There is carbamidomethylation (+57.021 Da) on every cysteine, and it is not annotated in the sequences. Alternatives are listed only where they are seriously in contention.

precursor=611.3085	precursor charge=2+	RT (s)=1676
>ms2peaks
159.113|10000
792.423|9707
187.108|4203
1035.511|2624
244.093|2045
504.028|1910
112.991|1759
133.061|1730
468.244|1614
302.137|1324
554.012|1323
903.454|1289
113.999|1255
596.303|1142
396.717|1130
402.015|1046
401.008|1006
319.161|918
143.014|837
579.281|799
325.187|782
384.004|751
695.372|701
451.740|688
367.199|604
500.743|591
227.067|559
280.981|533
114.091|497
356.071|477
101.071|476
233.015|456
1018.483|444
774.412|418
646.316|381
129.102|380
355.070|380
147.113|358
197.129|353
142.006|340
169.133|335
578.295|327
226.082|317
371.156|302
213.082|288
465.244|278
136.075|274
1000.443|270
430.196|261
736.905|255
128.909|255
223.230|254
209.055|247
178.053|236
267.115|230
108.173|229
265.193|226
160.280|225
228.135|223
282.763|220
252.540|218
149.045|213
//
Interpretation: SVDQPVQTGYK
Confidence in the match: 0.99
Modifications: none | Calculated mass: 1220.6037 Da | Precursor mass error: -1.0 ppm | Bonds covered: 8 of 10 | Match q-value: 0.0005 | Residues whose order the peaks leave open: S1-V2, G9-Y10
Labelled peaks: y(1) (147.113); y(3) (367.199); y(4) (468.244); y(5) (596.303); y(6) (695.372); y(7) (792.423); y(7)++ (396.717); y(9) (1035.511); b(2) (187.108); b(3) (302.137); b(4) (430.196); y(1)-H2O (129.102); y(5)-H2O (578.295); y(5)-NH3 (579.281); y(7)-H2O (774.412); y(8)-NH3 (903.454); y(8)-H2O++ (451.740); y(9)-NH3 (1018.483); a(2) (159.113); internal-PV-CO (169.133); internal-PV (197.129); internal-VQ (228.135); internal-DQ (244.093); internal-QPV (325.187); internal-PVQTGY (646.316); imm Q (101.071); imm Y (136.075)

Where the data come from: Digestion: trypsin.